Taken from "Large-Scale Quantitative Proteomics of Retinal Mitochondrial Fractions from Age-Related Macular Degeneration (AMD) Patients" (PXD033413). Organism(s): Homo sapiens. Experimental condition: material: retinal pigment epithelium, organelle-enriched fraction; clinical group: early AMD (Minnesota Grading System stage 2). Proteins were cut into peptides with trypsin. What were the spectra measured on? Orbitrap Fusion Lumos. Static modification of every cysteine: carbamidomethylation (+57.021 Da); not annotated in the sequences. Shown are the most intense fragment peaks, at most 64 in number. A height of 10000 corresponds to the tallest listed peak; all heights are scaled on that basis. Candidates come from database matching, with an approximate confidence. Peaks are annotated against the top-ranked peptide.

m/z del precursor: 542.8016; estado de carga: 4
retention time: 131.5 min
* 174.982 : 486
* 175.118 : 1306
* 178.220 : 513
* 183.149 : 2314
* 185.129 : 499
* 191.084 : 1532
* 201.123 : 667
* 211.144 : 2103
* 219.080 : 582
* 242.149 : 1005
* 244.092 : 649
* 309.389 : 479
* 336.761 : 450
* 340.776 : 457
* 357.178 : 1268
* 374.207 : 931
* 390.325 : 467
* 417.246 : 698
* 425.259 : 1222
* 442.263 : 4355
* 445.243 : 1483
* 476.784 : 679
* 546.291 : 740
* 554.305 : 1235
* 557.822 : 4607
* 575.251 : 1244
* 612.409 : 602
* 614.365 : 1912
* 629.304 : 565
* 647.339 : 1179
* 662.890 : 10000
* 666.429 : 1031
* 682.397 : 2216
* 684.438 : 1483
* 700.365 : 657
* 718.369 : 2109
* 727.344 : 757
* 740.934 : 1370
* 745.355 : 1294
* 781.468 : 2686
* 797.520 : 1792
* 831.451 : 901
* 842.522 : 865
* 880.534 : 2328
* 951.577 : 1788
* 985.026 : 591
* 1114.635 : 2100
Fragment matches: 175.118 -> y(1) | 425.259 -> y(3) | 554.305 -> y(4) | 682.397 -> y(5) | 781.468 -> y(6) | 880.534 -> y(7) | 951.577 -> y(8) | 1114.635 -> y(9) | 557.822 -> y(9)++ | 614.365 -> y(10)++ | 662.890 -> y(11)++ | 442.263 -> y(11)+++ | 740.934 -> y(13)++ | 219.080 -> b(2) | 575.251 -> b(5) | 745.355 -> b(7) | 727.344 -> b(7)-H2O | 191.084 -> a(2) | 183.149 -> int PL-CO | 211.144 -> int PL | 242.149 -> int QL | 244.092 -> int DQ | 357.178 -> int LDQ | 374.207 -> int PLY | 445.243 -> int PLYA
Rank 1: SMLDQLGVPLYAVVKEHIR
Match confidence: 99%
Lower-ranked matches: none
Chemical formula: C98H162N26O27S
Calculated monoisotopic mass: 2167.1823 Da
Share of listed intensity explained: 74%
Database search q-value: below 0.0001
Precursor neutral mass: 2167.177 Da
Order taken from the database: S1-M2, L3-Q5, H17-I18